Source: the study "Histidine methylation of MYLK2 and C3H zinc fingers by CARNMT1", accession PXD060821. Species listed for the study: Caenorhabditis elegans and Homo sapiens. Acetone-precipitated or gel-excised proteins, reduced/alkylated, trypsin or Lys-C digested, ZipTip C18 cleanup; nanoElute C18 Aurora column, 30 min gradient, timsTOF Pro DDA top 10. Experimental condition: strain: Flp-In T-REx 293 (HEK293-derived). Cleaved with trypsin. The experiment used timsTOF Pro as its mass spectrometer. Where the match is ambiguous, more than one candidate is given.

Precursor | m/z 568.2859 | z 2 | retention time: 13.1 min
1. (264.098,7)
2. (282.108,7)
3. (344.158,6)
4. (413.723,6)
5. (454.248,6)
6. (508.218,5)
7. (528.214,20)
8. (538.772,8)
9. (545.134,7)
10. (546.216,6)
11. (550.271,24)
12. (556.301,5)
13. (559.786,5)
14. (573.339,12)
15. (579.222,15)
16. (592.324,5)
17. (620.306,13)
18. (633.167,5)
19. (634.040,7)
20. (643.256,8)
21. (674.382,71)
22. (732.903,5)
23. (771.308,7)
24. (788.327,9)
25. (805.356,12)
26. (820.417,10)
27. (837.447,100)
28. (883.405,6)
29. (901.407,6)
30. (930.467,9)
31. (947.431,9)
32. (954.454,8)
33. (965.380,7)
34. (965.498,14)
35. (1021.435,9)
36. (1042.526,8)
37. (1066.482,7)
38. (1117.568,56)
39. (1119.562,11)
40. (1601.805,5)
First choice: [+42.0106]-QQYTNQLAK
Estimated probability: 75%
Close rivals: n/a
Neutral mass: 1134.557 Da
Explained peaks:
  573.34 y5
  674.38 y6
  837.45 y7
  965.50 y8
  805.36 b6
  556.30 y5-NH3
  820.42 y7-NH3
  282.11 b2-NH3
  546.22 b4-NH3
  788.33 b6-NH3
  901.41 b7-NH3
  559.79 precursor-NH3++
  344.16 internal TNQ